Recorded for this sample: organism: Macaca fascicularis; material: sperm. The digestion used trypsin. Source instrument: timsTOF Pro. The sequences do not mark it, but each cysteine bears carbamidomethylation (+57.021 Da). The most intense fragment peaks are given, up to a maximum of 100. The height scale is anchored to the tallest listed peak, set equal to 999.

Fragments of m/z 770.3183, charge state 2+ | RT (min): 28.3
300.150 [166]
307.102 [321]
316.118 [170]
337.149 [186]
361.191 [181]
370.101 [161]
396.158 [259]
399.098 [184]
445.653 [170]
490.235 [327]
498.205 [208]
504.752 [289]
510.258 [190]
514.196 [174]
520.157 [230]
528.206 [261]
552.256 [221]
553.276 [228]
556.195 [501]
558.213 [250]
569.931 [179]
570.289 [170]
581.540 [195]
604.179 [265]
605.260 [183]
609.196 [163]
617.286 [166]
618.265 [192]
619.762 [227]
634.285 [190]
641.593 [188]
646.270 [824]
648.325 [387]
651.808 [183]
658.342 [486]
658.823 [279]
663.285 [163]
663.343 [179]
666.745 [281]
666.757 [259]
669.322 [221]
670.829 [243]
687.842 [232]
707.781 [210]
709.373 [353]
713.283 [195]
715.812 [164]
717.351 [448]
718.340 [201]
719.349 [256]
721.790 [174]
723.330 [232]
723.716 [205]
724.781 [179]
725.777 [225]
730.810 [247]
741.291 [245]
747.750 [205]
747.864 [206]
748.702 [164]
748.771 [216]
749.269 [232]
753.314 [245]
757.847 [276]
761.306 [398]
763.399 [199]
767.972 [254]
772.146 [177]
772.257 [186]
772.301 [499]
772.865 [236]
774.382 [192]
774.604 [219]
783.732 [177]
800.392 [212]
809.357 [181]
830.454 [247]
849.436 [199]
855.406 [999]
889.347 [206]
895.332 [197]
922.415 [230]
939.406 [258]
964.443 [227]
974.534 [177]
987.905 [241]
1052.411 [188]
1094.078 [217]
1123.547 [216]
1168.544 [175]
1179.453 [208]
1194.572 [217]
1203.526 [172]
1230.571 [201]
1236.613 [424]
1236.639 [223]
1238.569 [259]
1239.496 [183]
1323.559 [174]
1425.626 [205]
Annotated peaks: {"y2 +WR": 361.191, "y3 +E": 490.235, "y4 +D": 605.260, "y5 +I": 718.340, "y6 +H": 855.406, "y9++ +FCE": 646.270, "b3 +[Gln->pyro-Glu]-QHF": 396.158, "b4 +C": 556.195, "b9": 1179.453, "precursor-H2O++": 761.306}
Matches:
  [Gln->pyro-Glu]-QHFCEHIDEWR	0.90
Modified residues: cyclisation to pyroglutamate on the N-terminus | Chemical formula: C68H90N20O20S | Explained intensity: 17% | Backbone bonds with an ion: 8 of 10 | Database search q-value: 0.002 | Measured neutral mass: 1538.622 Da | Stretches of unproven order: Q1-H2, W10-R11